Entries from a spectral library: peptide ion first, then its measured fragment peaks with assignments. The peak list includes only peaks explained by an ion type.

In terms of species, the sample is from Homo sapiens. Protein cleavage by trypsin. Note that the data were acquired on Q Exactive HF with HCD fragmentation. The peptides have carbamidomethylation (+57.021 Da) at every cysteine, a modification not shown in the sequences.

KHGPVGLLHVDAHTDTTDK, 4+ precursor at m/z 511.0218
147.114	76	y1
155.082	71	GP internal
195.088	61	HG internal
209.141	30	HV-CO internal
237.136	35	HV internal
249.136	25	b2-NH3
251.152	34	b5-H2O(2+)
254.153	23	GPV internal
262.142	46	y2
266.164	32	b2
352.162	20	HVD internal
363.190	29	y3
409.189	24	y7(2+)
413.860	27	y11(3+)
435.704	28	y8-H2O(2+)
444.708	41	y8(2+)
464.238	65	y4
551.759	32	y10(2+)
576.329	19	b6
577.332	29	b11(2+)
579.266	49	y5
611.283	27	y11-H2O(2+)
620.287	84	y11(2+)
638.329	27	y18(3+)
676.825	28	y12(2+)
680.313	100	y6
689.415	39	b7
753.366	19	y14-NH3(2+)
761.886	51	y14(2+)
802.495	31	b8
811.423	36	y15(2+)
817.372	24	y7
888.455	44	y17(2+)
1003.438	77	y9
1102.515	46	y10
How sure: 0.99